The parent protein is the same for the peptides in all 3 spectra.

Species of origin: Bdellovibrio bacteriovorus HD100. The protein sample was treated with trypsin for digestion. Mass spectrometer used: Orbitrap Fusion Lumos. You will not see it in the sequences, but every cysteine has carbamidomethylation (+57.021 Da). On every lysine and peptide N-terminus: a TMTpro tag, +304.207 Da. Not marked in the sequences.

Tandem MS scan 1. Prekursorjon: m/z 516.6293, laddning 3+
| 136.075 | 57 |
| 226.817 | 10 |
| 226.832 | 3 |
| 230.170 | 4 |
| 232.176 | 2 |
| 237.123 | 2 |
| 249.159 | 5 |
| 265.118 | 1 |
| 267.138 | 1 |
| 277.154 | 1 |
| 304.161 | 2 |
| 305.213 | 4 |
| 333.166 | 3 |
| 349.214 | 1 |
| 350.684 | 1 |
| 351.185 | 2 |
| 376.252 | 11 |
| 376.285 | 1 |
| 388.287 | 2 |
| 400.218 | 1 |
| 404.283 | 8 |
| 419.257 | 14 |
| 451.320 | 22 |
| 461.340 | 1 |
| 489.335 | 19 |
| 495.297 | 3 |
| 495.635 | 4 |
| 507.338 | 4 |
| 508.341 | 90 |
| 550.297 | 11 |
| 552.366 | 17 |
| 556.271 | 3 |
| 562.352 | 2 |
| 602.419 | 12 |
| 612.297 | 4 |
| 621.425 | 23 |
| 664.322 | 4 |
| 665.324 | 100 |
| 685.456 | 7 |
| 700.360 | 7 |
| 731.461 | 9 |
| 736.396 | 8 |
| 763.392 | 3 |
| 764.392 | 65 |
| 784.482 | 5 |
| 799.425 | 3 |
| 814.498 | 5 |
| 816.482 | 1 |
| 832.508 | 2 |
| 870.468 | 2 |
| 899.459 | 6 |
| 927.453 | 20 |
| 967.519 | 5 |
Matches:
1. NMDVYLGK (99%)
Peaks accounted for: immonium Y 136.075; internal YL-CO 249.159; internal YL 277.154; cleaved tag 305.213; b1 419.257; y1 451.320; y2 508.341; b2 550.297; y3 621.425; b3 665.324; a4 736.396; b4 764.392; y4 784.482; a5 899.459; b5 927.453
Looks chimeric with: AILETYTK (3+, m/z 516.32): b2 489.335; y2 552.366; b3 602.419; b4 731.461; y4 816.482; b5 832.508

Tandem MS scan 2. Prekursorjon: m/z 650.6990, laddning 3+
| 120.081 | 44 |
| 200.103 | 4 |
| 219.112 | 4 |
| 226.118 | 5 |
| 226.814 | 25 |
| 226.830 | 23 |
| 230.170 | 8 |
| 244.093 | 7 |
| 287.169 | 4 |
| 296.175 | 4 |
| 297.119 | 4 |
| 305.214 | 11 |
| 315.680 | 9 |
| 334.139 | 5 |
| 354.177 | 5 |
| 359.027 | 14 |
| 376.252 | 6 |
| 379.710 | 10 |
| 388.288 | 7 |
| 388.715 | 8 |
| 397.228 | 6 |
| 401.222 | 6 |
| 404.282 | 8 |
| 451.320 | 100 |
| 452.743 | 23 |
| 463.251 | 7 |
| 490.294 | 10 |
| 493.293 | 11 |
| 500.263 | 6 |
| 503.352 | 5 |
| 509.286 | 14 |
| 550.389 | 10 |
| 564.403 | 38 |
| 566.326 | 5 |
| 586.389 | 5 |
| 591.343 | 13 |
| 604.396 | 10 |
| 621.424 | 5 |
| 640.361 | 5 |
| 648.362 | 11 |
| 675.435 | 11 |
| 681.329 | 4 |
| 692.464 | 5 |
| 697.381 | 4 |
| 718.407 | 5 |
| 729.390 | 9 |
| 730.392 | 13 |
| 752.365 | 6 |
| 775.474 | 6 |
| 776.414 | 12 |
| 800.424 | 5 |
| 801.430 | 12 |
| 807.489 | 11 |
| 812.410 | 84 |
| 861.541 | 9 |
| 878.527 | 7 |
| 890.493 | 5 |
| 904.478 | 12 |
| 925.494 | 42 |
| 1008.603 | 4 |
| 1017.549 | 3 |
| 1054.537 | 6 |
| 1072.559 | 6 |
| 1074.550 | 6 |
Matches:
1. STFGDLFADQLK (99%)
Peaks accounted for: immonium F 120.081; internal FA 219.112; internal DQ 244.093; cleaved tag 305.214; internal FAD 334.139; y1 451.320; b2 493.293; y2 564.403; b3 640.361; y3-NH3 675.435; y3 692.464; b4 697.381; y4 807.489; b5 812.410; y5 878.527; b6 925.494; b7 1072.559
Looks chimeric with: VVTLSGFVESQAQAEEAVK (4+, m/z 650.87): b2 503.352; y2 550.389; b3 604.396; y3 621.424; b6 861.541; b7 1008.603

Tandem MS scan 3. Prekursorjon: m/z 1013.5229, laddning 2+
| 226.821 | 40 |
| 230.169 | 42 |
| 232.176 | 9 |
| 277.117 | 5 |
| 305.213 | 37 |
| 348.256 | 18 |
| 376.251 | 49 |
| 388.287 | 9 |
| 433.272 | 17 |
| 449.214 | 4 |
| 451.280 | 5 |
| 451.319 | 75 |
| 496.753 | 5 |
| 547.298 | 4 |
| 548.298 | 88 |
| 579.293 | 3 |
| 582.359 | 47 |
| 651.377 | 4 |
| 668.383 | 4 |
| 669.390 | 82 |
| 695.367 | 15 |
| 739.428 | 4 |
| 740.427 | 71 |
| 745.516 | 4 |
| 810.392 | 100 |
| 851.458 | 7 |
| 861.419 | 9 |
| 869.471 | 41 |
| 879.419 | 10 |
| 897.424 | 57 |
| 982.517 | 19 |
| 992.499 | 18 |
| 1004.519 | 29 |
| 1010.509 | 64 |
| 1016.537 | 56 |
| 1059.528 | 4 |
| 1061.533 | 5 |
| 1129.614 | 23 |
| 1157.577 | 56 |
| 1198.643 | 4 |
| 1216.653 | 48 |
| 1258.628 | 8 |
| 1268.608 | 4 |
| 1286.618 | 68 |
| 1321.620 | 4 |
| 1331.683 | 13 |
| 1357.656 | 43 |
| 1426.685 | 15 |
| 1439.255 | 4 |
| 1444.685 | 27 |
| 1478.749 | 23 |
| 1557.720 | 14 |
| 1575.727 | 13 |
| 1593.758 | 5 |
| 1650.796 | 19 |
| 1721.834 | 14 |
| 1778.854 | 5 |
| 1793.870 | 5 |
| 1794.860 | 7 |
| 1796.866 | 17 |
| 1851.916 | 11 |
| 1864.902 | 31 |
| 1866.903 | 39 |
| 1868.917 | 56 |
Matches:
1. AGDFDSLFEASMK (99%)
Peaks accounted for: internal FE 277.117; cleaved tag 305.213; a1 348.256; b1 376.251; b2 433.272; y1 451.319; b3 548.298; y2 582.359; y3-H2O 651.377; y3 669.390; b4 695.367; y4 740.427; b5 810.392; y5-H2O 851.458; y5 869.471; b6-H2O 879.419; b6 897.424; a7 982.517; b7-H2O 992.499; prec-H2O++ 1004.519; b7 1010.509; y6 1016.537; y7 1129.614; b8 1157.577; y8-H2O 1198.643; y8 1216.653; a9 1258.628; b9-H2O 1268.608; b9 1286.618; y9 1331.683; b10 1357.656; b11-H2O 1426.685; b11 1444.685; y10 1478.749; b12-H2O 1557.720; b12 1575.727; y12 1650.796

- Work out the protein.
  Small ribosomal subunit protein bS1 (rpsA, Q6MP05).

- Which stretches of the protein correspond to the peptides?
  AGDFDSLFEASMK (36-48), NMDVYLGK (176-183), STFGDLFADQLK (577-588).

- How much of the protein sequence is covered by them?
  Sequence coverage is 6% (33 of 595 residues).